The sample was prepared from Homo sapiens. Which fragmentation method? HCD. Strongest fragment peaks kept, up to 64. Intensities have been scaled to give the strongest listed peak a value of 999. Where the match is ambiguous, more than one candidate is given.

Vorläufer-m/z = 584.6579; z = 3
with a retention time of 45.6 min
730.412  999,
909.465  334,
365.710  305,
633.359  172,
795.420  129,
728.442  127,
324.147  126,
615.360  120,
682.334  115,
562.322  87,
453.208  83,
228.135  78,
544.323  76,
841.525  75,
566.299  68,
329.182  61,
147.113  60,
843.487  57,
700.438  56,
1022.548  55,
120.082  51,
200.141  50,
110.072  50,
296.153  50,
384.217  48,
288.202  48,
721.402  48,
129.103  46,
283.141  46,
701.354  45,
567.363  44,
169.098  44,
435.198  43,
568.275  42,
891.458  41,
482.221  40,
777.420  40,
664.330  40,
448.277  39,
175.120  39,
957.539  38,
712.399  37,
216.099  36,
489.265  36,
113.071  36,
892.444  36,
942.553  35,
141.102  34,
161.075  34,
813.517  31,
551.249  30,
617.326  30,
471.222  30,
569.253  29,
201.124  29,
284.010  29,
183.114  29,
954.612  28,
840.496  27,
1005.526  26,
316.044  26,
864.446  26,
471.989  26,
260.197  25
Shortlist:
1. GMGVHSLINLPANSTIK (very high)
PTMs: none; Precursor mass error: +6.8 ppm; Matched intensity: 64%; Bonds covered: 11 of 16; Residues whose order the peaks leave open: G1-H5, S14-T15
Interpreted peaks: [(147.113, "y1"), (260.197, "y2"), (448.277, "y4"), (562.322, "y5"), (633.359, "y6"), (730.412, "y7"), (365.710, "y7++"), (957.539, "y9"), (482.221, "b5"), (569.253, "b6"), (682.334, "b7"), (795.420, "b8"), (909.465, "b9"), (1022.548, "b10"), (129.103, "y1-H2O"), (712.399, "y7-H2O"), (664.330, "b7-H2O"), (891.458, "b9-H2O"), (892.444, "b9-NH3"), (1005.526, "b10-NH3"), (161.075, "a2"), (141.102, "internal-PA-CO"), (169.098, "internal-PA"), (183.114, "internal-SL-H2O"), (200.141, "internal-IN-CO"), (201.124, "internal-SL"), (228.135, "internal-IN"), (283.141, "internal-PAN"), (471.222, "internal-PANST"), (110.072, "imm(H)")]